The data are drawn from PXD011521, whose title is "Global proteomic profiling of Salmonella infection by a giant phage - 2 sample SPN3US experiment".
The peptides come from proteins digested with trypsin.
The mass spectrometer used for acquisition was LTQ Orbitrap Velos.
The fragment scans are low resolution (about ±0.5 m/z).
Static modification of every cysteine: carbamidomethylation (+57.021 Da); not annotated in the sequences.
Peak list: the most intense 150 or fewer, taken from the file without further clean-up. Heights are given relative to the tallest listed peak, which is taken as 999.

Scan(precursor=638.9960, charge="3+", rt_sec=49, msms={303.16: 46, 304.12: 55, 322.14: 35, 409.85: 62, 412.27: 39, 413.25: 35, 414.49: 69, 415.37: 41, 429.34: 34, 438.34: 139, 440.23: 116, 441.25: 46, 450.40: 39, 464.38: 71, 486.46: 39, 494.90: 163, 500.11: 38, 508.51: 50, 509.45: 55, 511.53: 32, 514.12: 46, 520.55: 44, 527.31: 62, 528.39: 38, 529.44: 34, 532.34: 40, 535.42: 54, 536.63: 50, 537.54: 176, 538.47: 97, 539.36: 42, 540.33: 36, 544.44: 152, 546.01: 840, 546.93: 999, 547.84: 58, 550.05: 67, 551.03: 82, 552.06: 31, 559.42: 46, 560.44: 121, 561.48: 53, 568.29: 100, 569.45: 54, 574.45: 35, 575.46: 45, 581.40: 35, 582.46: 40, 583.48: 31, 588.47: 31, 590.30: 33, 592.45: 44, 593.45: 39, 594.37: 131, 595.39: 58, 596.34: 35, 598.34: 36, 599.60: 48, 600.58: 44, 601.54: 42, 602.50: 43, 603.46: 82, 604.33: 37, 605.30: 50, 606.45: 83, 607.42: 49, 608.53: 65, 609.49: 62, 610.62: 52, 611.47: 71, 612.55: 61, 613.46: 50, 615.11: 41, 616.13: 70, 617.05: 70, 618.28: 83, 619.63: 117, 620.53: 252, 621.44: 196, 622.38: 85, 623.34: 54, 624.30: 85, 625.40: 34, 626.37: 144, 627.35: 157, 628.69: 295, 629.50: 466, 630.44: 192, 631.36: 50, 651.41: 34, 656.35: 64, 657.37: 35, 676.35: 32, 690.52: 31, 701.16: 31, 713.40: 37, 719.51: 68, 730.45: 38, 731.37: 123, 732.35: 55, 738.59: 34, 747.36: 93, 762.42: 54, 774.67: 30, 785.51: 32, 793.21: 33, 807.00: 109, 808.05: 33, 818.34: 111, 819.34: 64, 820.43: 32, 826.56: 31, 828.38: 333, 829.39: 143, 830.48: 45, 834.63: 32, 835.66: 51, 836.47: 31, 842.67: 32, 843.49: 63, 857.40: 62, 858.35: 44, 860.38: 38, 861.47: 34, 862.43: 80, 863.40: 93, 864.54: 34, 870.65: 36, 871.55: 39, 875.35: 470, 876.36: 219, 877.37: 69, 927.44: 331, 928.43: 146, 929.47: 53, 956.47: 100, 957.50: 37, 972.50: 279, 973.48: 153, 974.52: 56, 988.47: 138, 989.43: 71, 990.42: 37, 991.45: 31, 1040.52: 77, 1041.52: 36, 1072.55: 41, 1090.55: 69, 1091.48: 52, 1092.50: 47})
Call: RVASIEGDVLGSYQHGAR
Probability correct: 50%
Lower-ranked matches: RVASLEGDVLGSYQHGAR (prob. 50%)
The I/L forms fit the peaks equally well.
Observed mass: 1913.966 Da
Peaks accounted for, assuming the first: {"875.35": "y8", "828.38": "b8", "927.44": "b9", "876.36": "y8 isotope", "494.90": "y9++", "544.44": "y10++", "928.43": "b9 isotope", "829.39": "b8 isotope", "438.34": "y8++", "988.47": "y9", "731.37": "y6", "440.23": "y4", "818.34": "y7", "807.00": "b15++", "568.29": "y5", "1040.52": "b10", "989.43": "y9 isotope", "819.34": "y7 isotope", "656.35": "b6", "527.31": "b5", "732.35": "y6 isotope", "303.16": "y3", "441.25": "y4 isotope", "713.40": "b7", "1041.52": "b10 isotope", "657.37": "b6 isotope"}